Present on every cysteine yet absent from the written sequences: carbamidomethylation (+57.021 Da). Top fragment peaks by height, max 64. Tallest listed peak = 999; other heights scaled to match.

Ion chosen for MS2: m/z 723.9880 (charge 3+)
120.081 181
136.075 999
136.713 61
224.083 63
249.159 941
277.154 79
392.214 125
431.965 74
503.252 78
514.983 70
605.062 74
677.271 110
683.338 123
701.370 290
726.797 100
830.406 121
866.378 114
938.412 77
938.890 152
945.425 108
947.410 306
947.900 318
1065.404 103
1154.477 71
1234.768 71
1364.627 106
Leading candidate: YIYNDHTGNFDFYQGTSK (fairly confident)
Mods: none
Elemental formula: C99H132N24O32
Explained intensity: 69%
Bond coverage: 6 of 17
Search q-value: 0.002
Source protein: SKN-1 Dependent Zygotic transcript (sdz-30, O02297)
Organism: Caenorhabditis elegans
Measured neutral mass: 2168.942 Da
Stretches of unproven order: Y1-I2, Y3-H6, T7-F10, Y13-Q14, G15-K18
What each peak is:
120.081 181 imm(F)
136.075 999 imm(Y)
136.713 61 ?
224.083 63 ?
249.159 941 a2
277.154 79 b2
392.214 125 y4
431.965 74 ?
503.252 78 y5-NH3
514.983 70 ?
605.062 74 ?
677.271 110 ?
683.338 123 y6
701.370 290 ?
726.797 100 ?
830.406 121 y7
866.378 114 ?
938.412 77 y16-H2O(2+)
938.890 152 y16-NH3(2+)
945.425 108 y8
947.410 306 y16(2+)
947.900 318 ?
1065.404 103 ?
1154.477 71 ?
1234.768 71 ?
1364.627 106 y12

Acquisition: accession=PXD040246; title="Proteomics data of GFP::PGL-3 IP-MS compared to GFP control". The analysed material came from Caenorhabditis elegans. Sample details: material: embryos; treatment: heat stress (26 °C); extract: GFP-Trap immunoprecipitation. The digest was prepared with trypsin. The peptide ions were fragmented by HCD; the mass spectrometer was Orbitrap Exploris 480.